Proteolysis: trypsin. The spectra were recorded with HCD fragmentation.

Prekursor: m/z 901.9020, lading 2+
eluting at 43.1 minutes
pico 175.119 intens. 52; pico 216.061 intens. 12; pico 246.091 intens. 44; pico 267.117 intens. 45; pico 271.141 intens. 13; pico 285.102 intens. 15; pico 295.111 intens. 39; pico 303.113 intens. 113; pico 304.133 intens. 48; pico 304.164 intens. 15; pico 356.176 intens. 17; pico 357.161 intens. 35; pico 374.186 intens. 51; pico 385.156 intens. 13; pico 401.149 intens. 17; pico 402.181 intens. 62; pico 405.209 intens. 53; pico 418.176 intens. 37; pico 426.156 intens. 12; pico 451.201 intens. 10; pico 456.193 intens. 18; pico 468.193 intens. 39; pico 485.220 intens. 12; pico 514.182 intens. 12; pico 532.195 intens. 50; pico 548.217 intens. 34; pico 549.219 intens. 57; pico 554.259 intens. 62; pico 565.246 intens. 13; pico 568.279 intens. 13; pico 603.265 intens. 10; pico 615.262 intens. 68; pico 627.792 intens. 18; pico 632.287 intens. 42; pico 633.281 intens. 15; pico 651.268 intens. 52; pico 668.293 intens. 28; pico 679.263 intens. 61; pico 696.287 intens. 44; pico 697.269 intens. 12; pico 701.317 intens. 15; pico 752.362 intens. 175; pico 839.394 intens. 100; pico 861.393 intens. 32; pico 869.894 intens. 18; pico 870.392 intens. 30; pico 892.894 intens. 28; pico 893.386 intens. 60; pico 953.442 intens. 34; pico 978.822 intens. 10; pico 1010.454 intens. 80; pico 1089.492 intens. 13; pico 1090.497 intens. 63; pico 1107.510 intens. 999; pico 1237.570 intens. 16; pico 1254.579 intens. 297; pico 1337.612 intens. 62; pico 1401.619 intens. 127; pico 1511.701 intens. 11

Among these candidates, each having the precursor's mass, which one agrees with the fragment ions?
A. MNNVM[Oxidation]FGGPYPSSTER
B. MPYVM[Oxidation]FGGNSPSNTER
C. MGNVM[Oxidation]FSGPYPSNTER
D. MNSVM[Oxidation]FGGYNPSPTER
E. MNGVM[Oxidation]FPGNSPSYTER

E; MNGVM[Oxidation]FPGNSPSYTER.

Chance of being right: 99%
Ions assigned: 175.119 [y1]; 246.091 [b2]; 267.117 [int(M[Oxidation]F-CO)]; 271.141 [int(NGV)]; 285.102 [b3-H2O]; 295.111 [int(M[Oxidation]F)]; 303.113 [b3]; 304.133 [int(GVM[Oxidation])]; 304.164 [y2]; 374.186 [a4]; 385.156 [b4-NH3]; 402.181 [b4]; 405.209 [y3]; 418.176 [int(NGVM[Oxidation])]; 451.201 [int(GVM[Oxidation]F)]; 485.220 [b5-CH4SO]; 532.195 [b5-NH3]; 549.219 [b5]; 554.259 [y10++]; 568.279 [y4]; 627.792 [y11++]; 632.287 [b6-CH4SO]; 668.293 [a6]; 679.263 [b6-NH3]; 696.287 [b6]; 701.317 [y12++]; 752.362 [y6]; 839.394 [y7]; 869.894 [precursor-CH4SO++]; 870.392 [precursor-CH4SO++ iso1]; 892.894 [precursor-H2O++]; 893.386 [precursor-NH3++]; 953.442 [y8]; 1010.454 [y9]; 1089.492 [y10-H2O]; 1090.497 [y10-NH3]; 1107.510 [y10]; 1237.570 [y11-NH3]; 1254.579 [y11]; 1337.612 [y12-CH4SO]; 1401.619 [y12]